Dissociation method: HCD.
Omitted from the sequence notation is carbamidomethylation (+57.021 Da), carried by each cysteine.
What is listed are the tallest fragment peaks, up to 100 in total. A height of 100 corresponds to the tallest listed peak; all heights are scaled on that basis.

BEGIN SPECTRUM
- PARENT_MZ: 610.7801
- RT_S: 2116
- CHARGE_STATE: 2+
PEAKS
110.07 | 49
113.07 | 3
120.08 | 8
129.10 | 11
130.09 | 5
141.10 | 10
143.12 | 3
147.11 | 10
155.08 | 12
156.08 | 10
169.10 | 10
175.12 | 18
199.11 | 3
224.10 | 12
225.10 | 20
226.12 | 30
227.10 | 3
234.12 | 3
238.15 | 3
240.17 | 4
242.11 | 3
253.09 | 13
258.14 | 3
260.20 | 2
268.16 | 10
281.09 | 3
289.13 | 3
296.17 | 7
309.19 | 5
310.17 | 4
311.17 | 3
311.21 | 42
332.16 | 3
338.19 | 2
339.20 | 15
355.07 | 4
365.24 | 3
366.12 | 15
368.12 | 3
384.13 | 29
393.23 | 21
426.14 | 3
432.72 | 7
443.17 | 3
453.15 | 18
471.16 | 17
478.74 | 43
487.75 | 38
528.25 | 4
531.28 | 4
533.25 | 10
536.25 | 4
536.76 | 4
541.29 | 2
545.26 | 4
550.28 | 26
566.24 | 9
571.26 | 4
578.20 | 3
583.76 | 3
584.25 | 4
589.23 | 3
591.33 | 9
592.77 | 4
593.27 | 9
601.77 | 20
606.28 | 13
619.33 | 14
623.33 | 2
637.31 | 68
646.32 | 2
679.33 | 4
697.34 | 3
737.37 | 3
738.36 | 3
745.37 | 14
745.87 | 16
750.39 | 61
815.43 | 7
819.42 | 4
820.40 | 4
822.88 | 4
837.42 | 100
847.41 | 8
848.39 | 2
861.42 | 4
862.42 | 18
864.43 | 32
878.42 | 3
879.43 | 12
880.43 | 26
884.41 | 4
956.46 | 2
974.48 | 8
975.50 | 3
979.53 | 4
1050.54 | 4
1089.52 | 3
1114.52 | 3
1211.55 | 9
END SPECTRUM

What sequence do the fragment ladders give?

In neutral form, the 2+ precursor at m/z 610.7801 has a mass of 1219.546 Da.

The y series is read from the C-terminus and starts from water plus a proton (19.018):
y1 175.12: +156.10 = R
y? 550.28: +375.16 = residues left unassigned
y? 637.31: +87.03 = S
y? 750.39: +113.08 = L/I
y? 837.42: +87.03 = S
y? 974.48: +137.06 = H
y? 1089.52: +115.04 = D
Last y ion to MH+: 131.03 = M

b ladder as read from the N-terminus, with a proton (1.007) as the base:
b? 384.13: +383.12 = residues left unassigned
b? 471.16: +87.03 = S
b? 584.25: +113.09 = L/I

Partial sequence: MDHSLS(375.16 Da)R. Any L could be I.

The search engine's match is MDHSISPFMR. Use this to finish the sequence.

375.16 Da is PFM, whose residues add up to 375.162.
Peptide mass: 1219.548 Da (calculated).

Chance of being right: 0.99
Labelled peaks: y7 at 837.42, y5 at 637.31, y6 at 750.39, immonium H at 110.07, y8-H2O 2+ at 478.74, y8 2+ at 487.75, b3 at 384.13, y4 at 550.28, internal-HS at 225.10, parent-H2O 2+ at 601.77, b4-H2O at 453.15, y1 at 175.12, b4 at 471.16, b3-H2O at 366.12, internal-DH at 253.09, y4-NH3 at 533.25, b5-H2O at 566.24, immonium F at 120.08, y8 at 974.48, y9-H2O 2+ iso1 at 536.76, b5 at 584.25, y7-NH3 at 820.40, y9-H2O 2+ at 536.25, y7-H2O at 819.42, y9 2+ at 545.26, y2-NH3 at 289.13, y9 at 1089.52, a4 at 443.17, internal-SPF at 332.16